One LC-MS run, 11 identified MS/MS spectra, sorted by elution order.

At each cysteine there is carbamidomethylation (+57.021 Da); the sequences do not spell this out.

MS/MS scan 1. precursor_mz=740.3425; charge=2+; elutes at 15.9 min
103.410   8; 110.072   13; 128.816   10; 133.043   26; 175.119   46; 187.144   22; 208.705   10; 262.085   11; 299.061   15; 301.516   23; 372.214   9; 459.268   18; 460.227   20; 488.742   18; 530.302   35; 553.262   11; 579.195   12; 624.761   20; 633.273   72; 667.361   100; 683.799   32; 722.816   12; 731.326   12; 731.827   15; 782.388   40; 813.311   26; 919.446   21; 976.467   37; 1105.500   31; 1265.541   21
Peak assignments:
ion	m/z
imm(H)	110.07
imm(C(cam))	133.04
y1	175.12
a2	187.14
int(TC)	262.09
y4	459.27
y8(2+)	460.23
y9(2+)	488.74
y5	530.30
y10(2+)	553.26
y11-17(2+)	624.76
y11(2+)	633.27
y6	667.36
y12(2+)	683.80
prec-18(2+)	731.33
prec-17(2+)	731.83
y7	782.39
b7	813.31
y8	919.45
y9	976.47
y10	1105.50
y11	1265.54
Proposed sequence: LTCEGHDHANAVR
Conf.: firm, 99%

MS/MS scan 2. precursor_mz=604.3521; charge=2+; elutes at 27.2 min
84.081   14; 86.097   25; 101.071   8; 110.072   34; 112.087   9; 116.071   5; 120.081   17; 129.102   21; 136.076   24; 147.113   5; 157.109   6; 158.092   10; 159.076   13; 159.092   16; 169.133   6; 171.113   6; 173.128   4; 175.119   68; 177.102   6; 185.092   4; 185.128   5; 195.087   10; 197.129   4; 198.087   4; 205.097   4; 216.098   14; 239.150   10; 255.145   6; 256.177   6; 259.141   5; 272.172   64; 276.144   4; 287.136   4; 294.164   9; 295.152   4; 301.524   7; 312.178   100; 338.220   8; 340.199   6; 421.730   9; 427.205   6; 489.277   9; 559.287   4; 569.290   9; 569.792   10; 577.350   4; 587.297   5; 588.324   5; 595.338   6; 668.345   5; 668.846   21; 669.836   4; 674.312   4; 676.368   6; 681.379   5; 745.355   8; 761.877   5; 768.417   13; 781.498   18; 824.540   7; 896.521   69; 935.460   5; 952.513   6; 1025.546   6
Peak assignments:
ion	m/z
imm(L/I)	86.10
imm(H)	110.07
imm(R-17)	112.09
y1-18	157.11
y1-17	158.09
y1	175.12
b2-17	239.15
b2	256.18
y2-17	295.15
y2	312.18
b3-17	338.22
y3	427.21
b7	781.50
b8	896.52
Proposed sequence: VRVVLVDDHR
Conf.: good, 90%

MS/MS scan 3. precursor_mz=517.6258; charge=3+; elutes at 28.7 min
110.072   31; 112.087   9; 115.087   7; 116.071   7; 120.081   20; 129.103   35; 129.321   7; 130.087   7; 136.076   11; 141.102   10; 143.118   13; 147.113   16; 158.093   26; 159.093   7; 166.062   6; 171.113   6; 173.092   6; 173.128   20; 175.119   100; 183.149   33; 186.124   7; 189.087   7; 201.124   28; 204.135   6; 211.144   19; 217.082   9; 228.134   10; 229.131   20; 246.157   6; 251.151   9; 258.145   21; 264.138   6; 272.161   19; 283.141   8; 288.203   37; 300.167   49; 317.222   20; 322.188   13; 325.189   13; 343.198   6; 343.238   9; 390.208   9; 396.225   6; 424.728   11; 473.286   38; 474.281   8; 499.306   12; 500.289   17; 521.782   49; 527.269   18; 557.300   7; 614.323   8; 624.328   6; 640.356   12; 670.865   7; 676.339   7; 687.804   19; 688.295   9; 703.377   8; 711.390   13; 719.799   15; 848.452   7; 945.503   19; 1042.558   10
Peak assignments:
ion	m/z
imm(H)	110.07
imm(R-17)	112.09
y1-17	158.09
y1	175.12
a2	183.15
b2	211.14
y5(2+)	264.14
int(NAP)	283.14
int(HAI)	322.19
int(PLN)	325.19
y4	390.21
int(PLNA)	396.23
y8(2+)	424.73
y10(2+)	521.78
y5	527.27
y11(2+)	557.30
y12(2+)	614.32
y6	640.36
y13(2+)	670.87
y7	711.39
y8	848.45
y9	945.50
y10	1042.56
Proposed sequence: LPLNAPPHAIHGTGR
Conf.: firm, 99%

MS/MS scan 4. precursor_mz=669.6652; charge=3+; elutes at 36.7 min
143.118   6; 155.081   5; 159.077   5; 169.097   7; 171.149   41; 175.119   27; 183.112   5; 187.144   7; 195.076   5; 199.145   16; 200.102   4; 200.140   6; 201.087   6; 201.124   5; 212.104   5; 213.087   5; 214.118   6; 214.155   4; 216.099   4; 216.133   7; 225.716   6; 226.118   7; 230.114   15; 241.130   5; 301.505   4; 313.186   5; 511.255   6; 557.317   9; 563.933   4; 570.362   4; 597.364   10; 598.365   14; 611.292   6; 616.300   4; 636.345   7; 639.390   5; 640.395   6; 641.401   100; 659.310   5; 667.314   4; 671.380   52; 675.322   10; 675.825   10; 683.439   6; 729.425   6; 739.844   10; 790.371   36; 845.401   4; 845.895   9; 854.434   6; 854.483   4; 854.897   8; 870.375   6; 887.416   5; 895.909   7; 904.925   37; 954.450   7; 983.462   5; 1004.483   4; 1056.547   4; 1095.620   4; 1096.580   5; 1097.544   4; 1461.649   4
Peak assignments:
ion	m/z
a2	171.15
y1	175.12
b2	199.15
y8(2+)	511.26
y10(2+)	611.29
y5-17	659.31
y11(2+)	675.32
y11(2+) iso1	675.83
y12(2+)	739.84
y13(2+)	790.37
y14-18(2+)	845.40
y14-17(2+)	845.90
y15-18(2+)	895.91
y15(2+)	904.93
y16(2+)	954.45
y8-17	1004.48
y12-17	1461.65
Proposed sequence: VVTQTEQAETMLEESRR
Conf.: firm, 99%

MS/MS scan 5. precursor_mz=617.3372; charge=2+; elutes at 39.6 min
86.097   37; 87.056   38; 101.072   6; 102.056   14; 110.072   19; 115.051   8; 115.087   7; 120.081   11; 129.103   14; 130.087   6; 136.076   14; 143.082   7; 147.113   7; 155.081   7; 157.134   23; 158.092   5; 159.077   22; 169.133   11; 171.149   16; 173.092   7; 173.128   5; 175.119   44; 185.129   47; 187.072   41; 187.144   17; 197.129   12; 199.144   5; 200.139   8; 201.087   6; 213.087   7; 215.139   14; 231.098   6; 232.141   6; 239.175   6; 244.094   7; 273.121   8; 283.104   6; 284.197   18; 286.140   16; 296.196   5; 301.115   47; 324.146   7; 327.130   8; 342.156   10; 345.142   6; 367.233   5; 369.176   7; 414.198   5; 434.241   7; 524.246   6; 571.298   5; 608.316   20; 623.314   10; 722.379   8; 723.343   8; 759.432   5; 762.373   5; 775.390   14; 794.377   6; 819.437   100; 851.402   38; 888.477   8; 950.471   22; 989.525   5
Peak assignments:
ion	m/z
imm(L/I)	86.10
imm(F)	120.08
a2	157.13
y1-17	158.09
y1	175.12
b2	185.13
int(GAD)	244.09
b3	284.20
int(GADG)	301.12
y6	608.32
y7	723.34
y8	794.38
y9	851.40
y10	950.47
Proposed sequence: ALVVGADGSFAAR
Conf.: firm, 99%

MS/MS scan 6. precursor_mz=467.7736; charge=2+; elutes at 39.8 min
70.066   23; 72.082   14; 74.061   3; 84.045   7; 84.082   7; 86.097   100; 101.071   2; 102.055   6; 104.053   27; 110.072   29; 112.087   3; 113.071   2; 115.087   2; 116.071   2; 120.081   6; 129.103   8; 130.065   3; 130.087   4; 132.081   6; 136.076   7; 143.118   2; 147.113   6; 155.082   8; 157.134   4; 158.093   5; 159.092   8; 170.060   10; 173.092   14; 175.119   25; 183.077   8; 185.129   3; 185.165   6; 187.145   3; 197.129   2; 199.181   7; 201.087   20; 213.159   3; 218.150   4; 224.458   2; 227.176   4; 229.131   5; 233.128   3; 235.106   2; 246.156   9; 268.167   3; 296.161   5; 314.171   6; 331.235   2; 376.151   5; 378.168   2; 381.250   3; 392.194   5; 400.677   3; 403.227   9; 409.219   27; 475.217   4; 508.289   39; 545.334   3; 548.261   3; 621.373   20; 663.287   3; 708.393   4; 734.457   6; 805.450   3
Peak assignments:
ion	m/z
imm(V)	72.08
imm(E-18)	84.05
imm(L/I)	86.10
a1	102.06
imm(R-17)	112.09
imm(Y)	136.08
int(AL-28)	157.13
y1-17	158.09
a2	173.09
y1	175.12
b2-18	183.08
int(AL)	185.13
int(LV-28)	185.17
int(LL-28)	199.18
b2	201.09
int(LV)	213.16
int(LL)	227.18
y2-17	229.13
int(YA)	235.11
y2	246.16
b3-18	296.16
b3	314.17
y3-17	392.19
y3	409.22
y4	508.29
y5	621.37
y6	734.46
Proposed sequence: EALLVYAR
Conf.: firm, 99%
Probably co-isolated: MPYDVLAK, 2+, precursor 468.75. Ions: y1 147.11, y2 218.15, y3 331.24, y5 545.33, y6 708.39, y7 805.45

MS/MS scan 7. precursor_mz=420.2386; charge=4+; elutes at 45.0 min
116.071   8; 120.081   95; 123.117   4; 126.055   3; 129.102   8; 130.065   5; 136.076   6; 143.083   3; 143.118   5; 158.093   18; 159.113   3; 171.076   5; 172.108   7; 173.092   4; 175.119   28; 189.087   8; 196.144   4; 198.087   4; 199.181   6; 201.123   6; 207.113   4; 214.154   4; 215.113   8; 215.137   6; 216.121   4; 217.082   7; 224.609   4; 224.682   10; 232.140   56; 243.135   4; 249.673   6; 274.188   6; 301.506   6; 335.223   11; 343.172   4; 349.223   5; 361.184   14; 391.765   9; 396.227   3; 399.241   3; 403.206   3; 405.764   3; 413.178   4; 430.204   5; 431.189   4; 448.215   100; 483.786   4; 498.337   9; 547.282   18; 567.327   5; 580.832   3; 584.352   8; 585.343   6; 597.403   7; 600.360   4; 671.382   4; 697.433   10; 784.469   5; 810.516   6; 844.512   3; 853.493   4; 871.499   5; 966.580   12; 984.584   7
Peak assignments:
ion	m/z
imm(F)	120.08
y1-17	158.09
y1	175.12
int(SE-28)	189.09
int(LS)	201.12
y2-17	215.11
int(LE-28)	215.14
int(SE)	217.08
y4(2+)	224.61
y2	232.14
int(LE)	243.14
y3-18	343.17
b6(2+)	349.22
y3	361.18
b7(2+)	405.76
y4-18	430.20
y4-17	431.19
y4	448.22
b9-18(2+)	483.79
y5	547.28
b5-17	567.33
b5	584.35
b6	697.43
b7	810.52
b9-18	966.58
b9	984.58
Proposed sequence: GKRLEILSSFVSEGR
Conf.: firm, 99%

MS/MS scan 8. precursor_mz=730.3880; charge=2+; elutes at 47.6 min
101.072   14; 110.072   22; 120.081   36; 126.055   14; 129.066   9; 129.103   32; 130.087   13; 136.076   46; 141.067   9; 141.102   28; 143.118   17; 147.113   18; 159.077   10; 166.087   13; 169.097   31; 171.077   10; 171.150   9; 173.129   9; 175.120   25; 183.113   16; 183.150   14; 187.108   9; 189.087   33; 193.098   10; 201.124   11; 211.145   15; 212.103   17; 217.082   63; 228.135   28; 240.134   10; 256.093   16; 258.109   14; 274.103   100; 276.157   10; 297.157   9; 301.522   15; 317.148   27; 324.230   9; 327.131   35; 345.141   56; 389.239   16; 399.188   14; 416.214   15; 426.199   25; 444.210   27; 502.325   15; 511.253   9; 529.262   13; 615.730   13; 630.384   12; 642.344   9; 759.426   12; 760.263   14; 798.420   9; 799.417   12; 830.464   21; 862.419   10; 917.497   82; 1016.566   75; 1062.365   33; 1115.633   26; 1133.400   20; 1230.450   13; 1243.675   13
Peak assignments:
ion	m/z
imm(Q)	101.07
int(GA)	129.07
y1-18	129.10
y1-17	130.09
int(SA-18)	141.07
y1	147.11
int(SA)	159.08
int(VS-18)	169.10
int(VS)	187.11
a2	189.09
b2	217.08
int(GAV)	228.14
b3-18	256.09
int(EQ)	258.11
b3	274.10
y2	276.16
a4	317.15
b4-18	327.13
b4	345.14
y3	389.24
a5	416.21
b5-18	426.20
b5	444.21
y4	502.33
y5	630.38
y6	759.43
y7	830.46
y8	917.50
y9	1016.57
y10	1115.63
Proposed sequence: SEGAVVSAEQLLEK
Conf.: firm, 99%

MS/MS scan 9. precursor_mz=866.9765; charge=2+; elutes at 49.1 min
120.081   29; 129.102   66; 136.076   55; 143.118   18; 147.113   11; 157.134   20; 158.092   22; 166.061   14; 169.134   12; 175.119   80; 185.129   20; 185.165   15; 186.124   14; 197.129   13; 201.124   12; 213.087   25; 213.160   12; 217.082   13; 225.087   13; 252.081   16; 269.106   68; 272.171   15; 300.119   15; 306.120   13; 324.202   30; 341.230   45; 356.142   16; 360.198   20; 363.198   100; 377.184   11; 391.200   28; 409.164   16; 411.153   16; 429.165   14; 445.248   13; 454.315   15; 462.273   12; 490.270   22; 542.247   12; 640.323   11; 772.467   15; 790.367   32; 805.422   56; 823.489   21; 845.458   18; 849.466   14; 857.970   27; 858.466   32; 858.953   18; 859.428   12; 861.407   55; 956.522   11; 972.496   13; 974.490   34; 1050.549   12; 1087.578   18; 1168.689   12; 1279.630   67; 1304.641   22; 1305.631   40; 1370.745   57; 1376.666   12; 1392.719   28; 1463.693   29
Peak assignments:
ion	m/z
imm(F)	120.08
a2	157.13
y1-17	158.09
y1	175.12
b2	185.13
b3-17	324.20
b3	341.23
y3	363.20
b4	454.32
y12(2+)	640.32
prec-18(2+)	857.97
prec-17(2+)	858.47
b11	1168.69
y12	1279.63
b13	1370.75
y13	1392.72
Proposed sequence: ALRLPSGNFLVSDSTR
Conf.: good, 90%
Probably co-isolated: SEPDSELLASLDDQGR, 2+, precursor 866.41. Ions: b2 217.08, y3 360.20, b4 429.17, y7 790.37, y8 861.41, y9 974.49, y10 1087.58

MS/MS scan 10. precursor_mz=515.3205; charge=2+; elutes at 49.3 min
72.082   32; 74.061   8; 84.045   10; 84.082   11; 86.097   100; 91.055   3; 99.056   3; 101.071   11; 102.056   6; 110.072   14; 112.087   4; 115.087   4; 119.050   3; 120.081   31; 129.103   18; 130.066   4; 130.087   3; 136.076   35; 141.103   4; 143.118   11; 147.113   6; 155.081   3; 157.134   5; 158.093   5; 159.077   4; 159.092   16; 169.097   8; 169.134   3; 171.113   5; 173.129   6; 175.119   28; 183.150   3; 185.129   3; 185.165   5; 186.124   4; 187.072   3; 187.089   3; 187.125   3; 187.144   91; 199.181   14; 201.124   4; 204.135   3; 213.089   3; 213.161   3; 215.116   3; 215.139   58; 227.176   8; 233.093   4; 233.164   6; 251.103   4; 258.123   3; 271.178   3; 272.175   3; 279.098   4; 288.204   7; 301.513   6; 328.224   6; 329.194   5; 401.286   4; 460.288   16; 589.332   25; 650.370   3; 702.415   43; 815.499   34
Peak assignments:
ion	m/z
a1	74.06
imm(E-18)	84.05
imm(L/I)	86.10
imm(E)	102.06
imm(R-17)	112.09
int(AL-28)	157.13
y1-17	158.09
y1	175.12
int(AL)	185.13
a2	187.14
int(LI-28)	199.18
b2	215.14
int(LI)	227.18
y2-17	271.18
y2	288.20
b3	328.22
y4	460.29
y5	589.33
y6	702.42
y7	815.50
Proposed sequence: TLILETALR
Conf.: firm, 99%

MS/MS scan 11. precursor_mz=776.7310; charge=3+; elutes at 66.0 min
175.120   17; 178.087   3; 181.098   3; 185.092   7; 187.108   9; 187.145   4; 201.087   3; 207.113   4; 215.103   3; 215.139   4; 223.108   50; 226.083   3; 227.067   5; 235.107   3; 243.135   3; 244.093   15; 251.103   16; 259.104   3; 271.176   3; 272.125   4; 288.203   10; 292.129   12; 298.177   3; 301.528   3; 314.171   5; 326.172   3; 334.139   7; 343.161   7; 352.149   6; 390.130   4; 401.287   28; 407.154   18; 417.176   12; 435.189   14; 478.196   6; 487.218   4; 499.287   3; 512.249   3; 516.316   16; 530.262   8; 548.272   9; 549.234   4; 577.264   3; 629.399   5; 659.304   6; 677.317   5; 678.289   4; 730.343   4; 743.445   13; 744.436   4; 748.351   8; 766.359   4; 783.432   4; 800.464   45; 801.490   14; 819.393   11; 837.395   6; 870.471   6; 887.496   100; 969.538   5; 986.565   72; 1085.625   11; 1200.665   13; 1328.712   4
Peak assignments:
ion	m/z
y1	175.12
int(VS)	187.11
int(TL-28)	187.15
int(EA)	201.09
int(AY-28)	207.11
int(DV)	215.10
int(TL)	215.14
a2	223.11
int(AY)	235.11
int(LE)	243.14
int(QD)	244.09
b2	251.10
int(SGN)	259.10
y2-17	271.18
int(EAA)	272.13
y2	288.20
int(YQ)	292.13
int(LEA)	314.17
b3-18	334.14
int(QDV)	343.16
b3	352.15
y3	401.29
int(YQD)	407.15
b4-18	435.19
int(AYQD)	478.20
y4-17	499.29
y4	516.32
b5-18	548.27
y5	629.40
b6-18	677.32
y6	743.45
b7-18	748.35
b7	766.36
y7-17	783.43
y7	800.46
b8-18	819.39
b8	837.40
y8-17	870.47
y8	887.50
y9-17	969.54
y9	986.57
y10	1085.63
y11	1200.67
y12	1328.71
Proposed sequence: SYTTLEAAYQDVVSGNLDIIR
Conf.: firm, 99%

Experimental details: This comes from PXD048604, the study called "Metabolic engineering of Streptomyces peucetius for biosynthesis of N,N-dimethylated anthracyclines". The sample material stems from Streptomyces peucetius subsp. caesius. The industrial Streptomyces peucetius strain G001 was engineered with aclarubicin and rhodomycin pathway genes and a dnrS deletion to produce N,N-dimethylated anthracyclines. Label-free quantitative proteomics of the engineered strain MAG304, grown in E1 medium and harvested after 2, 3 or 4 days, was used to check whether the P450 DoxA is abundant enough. Enzymatic digestion was performed using trypsin. Fragmentation: HCD; instrument: Q Exactive HF.